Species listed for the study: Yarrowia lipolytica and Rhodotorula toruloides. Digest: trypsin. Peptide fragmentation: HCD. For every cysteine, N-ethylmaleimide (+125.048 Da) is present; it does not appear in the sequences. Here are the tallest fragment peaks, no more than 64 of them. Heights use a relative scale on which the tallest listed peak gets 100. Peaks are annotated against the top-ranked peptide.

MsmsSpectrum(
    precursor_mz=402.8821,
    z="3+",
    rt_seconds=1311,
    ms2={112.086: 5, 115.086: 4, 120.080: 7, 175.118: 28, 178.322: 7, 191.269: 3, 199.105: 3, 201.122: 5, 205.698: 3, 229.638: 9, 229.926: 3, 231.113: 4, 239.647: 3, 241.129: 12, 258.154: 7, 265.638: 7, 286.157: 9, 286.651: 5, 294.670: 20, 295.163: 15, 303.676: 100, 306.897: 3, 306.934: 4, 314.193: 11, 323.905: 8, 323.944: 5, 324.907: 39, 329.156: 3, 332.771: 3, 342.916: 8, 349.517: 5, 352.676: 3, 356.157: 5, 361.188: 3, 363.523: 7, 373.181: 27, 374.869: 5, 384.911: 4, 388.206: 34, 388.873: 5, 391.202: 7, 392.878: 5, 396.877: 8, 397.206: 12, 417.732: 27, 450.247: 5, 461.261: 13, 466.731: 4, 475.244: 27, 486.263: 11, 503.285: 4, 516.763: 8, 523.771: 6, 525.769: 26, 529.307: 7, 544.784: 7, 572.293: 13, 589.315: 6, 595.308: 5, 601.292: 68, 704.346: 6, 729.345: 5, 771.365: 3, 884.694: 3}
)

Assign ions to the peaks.
ion	m/z
imm. R-NH3	112.09
imm. F	120.08
y1	175.12
y3++	239.65
b2-NH3	241.13
b2	258.15
y4-NH3++	295.16
y4++	303.68
y2-NH3	314.19
y5-NH3++	352.68
b3-NH3	356.16
y5++	361.19
b3	373.18
precursor-H2O+++	396.88
precursor-NH3+++	397.21
y6++	417.73
y3-NH3	461.26
y7-NH3++	466.73
y7++	475.24
b4	486.26
b8++	516.76
y8-NH3++	544.78
y4-NH3	589.32
b5	601.29
y5-NH3	704.35
b6	729.35

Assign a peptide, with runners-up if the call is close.
* TRDLDQFRR	99%

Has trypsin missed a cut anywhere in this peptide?
2 missed: after R2 and R8.

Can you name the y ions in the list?
y1, y3, y4, y5, y6 and y7.